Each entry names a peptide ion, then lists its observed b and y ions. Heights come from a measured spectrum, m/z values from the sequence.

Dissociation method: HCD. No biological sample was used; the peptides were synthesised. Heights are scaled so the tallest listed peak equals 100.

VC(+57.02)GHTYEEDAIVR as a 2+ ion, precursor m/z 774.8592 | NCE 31
175.119 26 y1
260.106 15 b2
274.187 8 y2
317.128 6 b3
454.187 23 b4
458.309 53 y4
555.234 17 b5
573.336 14 y5
616.799 34 y10++
645.310 17 y11++
702.378 23 y6
718.298 7 b6
725.325 50 y12++
831.421 39 y7
994.484 72 y8
1091.410 9 b9
1095.532 100 y9
1162.447 5 b10
1232.591 7 y10
1289.612 30 y11

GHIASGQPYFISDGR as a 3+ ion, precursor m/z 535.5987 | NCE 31
175.119 2 y1
195.088 15 b2
232.140 33 y2
308.172 16 b3
326.164 11 b7++
347.167 8 y3
374.690 15 b8++
379.209 10 b4
434.199 45 y4
466.241 7 b5
477.738 23 y8++
523.262 12 b6
529.756 3 b10++
547.283 53 y5
651.321 92 b7
694.352 100 y6
857.415 27 y7
911.437 13 b9
954.468 31 y8
1058.505 4 b10

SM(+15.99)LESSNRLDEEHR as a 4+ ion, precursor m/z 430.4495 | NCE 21
156.593 3 y2++
175.119 3 y1
221.114 5 y3++
235.075 36 b2
285.635 3 y4++
312.178 8 y2
343.149 1 y5++
348.159 6 b3
385.855 2 y9+++
399.691 1 y6++
414.866 13 y10+++
441.220 2 y3
457.880 12 y11+++
461.208 1 b8++
477.201 3 b4
477.741 1 y7++
495.574 90 y12+++
534.763 6 y8++
544.586 10 y13+++
564.233 1 b5
570.263 2 y4
575.264 3 b10++
578.279 11 y9++
621.795 100 y10++
639.785 2 b11++
685.290 1 y5
686.316 37 y11++
742.858 1 y12++

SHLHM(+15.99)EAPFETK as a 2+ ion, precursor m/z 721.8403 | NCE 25
225.098 93 b2
248.160 45 y2
338.182 100 b3
598.264 24 b10++
609.795 95 y10++
621.324 48 y5
692.361 25 y6
822.356 45 b7
968.439 26 y8
1105.498 52 y9
1195.520 85 b10

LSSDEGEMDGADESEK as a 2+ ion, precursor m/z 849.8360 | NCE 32
147.113 13 y1
201.123 32 b2
276.155 9 y2
288.155 2 b3
363.187 35 y3
403.182 16 b4
492.230 43 y4
532.225 6 b5
589.246 5 b6
607.257 34 y5
678.294 12 y6
718.289 3 b7
735.316 92 y7
850.342 80 y8
964.356 3 b9
981.383 87 y9
1092.415 11 b11
1110.426 22 y10
1167.447 100 y11
1296.490 29 y12
1411.517 19 y13
1498.549 20 y14
1585.581 13 y15

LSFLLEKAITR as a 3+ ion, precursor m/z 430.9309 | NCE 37
175.119 23 y1
201.123 11 b2
276.167 12 y2
294.695 8 y5++
348.192 27 b3
359.216 3 y6++
389.251 18 y3
415.758 16 y7++
416.252 10 b7++
460.288 63 y4
472.300 14 y8++
545.835 4 y9++
588.383 76 y5
717.425 100 y6
830.509 96 y7
831.497 38 b7
943.594 38 y8

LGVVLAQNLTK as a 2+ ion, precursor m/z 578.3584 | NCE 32
147.113 9 y1
171.113 20 b2
248.160 10 y2
270.181 64 b3
361.245 5 y3
369.250 20 b4
394.237 3 y7++
443.771 3 y8++
475.287 12 y4
482.334 4 b5
553.371 1 b6
603.346 18 y5
674.383 79 y6
681.429 1 b7
787.467 100 y7
795.472 2 b8
886.536 62 y8
908.556 1 b9
985.604 5 y9
1042.625 19 y10

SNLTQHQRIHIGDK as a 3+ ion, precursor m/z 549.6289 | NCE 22
147.113 10 y1
202.082 42 b2
315.166 9 b3
319.161 3 y3
416.214 2 b4
419.748 2 y7++
483.778 12 y8++
539.791 2 b9++
552.307 18 y9++
608.321 6 b10++
616.336 18 y10++
664.863 2 b11++
666.860 99 y11++
723.402 100 y12++
750.887 33 b13++
780.424 9 y13++

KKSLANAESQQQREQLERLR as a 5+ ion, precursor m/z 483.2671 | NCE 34
129.102 56 b2++
175.119 38 y1
222.656 7 y3++
257.197 2 b2
272.168 2 y6+++
288.203 9 y2
357.219 2 b7++
407.748 11 y6++
452.588 8 y10+++
495.274 17 y11+++
524.285 100 y12+++
528.350 8 b5
550.320 3 y8++
567.299 49 y13+++
590.978 48 y14+++
593.315 3 b11++
614.349 7 y9++
628.993 22 y15+++
785.924 5 y12++